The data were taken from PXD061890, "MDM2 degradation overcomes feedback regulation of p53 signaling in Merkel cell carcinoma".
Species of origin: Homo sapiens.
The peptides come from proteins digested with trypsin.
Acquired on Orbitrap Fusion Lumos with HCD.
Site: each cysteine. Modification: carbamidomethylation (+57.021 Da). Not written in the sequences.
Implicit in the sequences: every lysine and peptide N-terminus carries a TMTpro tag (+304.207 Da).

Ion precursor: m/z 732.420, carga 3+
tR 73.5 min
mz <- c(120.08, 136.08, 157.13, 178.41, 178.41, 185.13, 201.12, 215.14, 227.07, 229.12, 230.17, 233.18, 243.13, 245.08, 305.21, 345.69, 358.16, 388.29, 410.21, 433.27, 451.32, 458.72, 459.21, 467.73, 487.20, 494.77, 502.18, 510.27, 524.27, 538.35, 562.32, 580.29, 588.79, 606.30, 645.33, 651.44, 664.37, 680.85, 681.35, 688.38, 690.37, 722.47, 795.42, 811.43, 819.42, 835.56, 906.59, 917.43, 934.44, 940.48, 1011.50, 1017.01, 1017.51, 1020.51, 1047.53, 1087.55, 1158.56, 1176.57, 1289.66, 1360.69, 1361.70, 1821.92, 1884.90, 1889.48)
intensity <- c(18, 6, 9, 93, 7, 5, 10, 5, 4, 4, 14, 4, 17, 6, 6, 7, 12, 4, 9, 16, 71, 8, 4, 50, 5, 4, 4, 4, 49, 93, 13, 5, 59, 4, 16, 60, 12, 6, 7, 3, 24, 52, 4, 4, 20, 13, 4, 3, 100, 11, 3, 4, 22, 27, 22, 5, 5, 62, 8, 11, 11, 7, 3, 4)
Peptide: QEQEDLELAIALSK (prob. 0.99)
Modified residues: only the fixed ones | Chemical formula: C84[13C]14H165N19[15N]4O32 | Monoisotopic mass: 2194.2342 Da | Neutral mass: 2194.238 Da | Order not shown by the fragments: none
Annotated peaks: 157.13 int LA-28 | 185.13 int LA | 201.12 int LS | 215.14 int LE-28 | 227.07 int ED-18 | 229.12 int DL | 243.13 int LE | 245.08 int ED | 305.21 intact tag | 358.16 int EDL | 433.27 b1 | 451.32 y1 | 487.20 int EDLE | 502.18 int EQED | 538.35 y2 | 562.32 b2 | 651.44 y3 | 690.37 b3 | 722.47 y4 | 819.42 b4 | 835.56 y5 | 906.59 y6 | 934.44 b5 | 1047.53 b6 | 1158.56 b7-18 | 1176.57 b7 | 1289.66 b8 | 1360.69 b9 | 1361.70 b9 13C